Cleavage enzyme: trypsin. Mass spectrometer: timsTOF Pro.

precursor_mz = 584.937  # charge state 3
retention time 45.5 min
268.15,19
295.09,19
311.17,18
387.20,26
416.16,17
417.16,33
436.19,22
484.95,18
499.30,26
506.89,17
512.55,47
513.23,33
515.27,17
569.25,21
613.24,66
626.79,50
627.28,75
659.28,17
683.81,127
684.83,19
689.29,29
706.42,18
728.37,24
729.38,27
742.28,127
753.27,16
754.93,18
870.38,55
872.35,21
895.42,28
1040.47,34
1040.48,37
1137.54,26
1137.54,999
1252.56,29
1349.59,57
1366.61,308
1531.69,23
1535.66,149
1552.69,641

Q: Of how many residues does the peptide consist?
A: Number of residues: 14.

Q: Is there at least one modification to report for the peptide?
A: Yes. Modification list: carbamidomethylation on C11.

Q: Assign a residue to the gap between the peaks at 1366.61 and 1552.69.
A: Spacing 186.08 -> tryptophan (W), residue mass 186.08.

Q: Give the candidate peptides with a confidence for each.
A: SLWNDPGIKEC[+57.0215]YDR
Confidence: confident, 99%

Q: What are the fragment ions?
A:
613.24	y4
742.28	y5 +E
870.38	y6 +K
1040.48	y8 +GI
1137.54	y9 +P
1252.56	y10 +D
626.79	y10^2
1366.61	y11 +N
683.81	y11^2
1552.69	y12 +W
387.20	b3 +SLW
1349.59	y11-NH3
1535.66	y12-NH3
416.16	internal WND

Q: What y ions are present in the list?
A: y4, y5, y6, y8, y9, y10, y11 and y12.

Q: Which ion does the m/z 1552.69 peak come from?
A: At m/z 1552.69: y12, corresponding to the last 12 residues (WNDPGIKECYDR), charge 1+.

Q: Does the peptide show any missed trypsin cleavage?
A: 1, after K9.

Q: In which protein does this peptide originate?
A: Guanine nucleotide-binding protein subunit alpha (EDS130_LOCUS18859, A0A814MGU5, Adineta ricciae), residues 129 to 142; number of other genes with the same peptide: 12.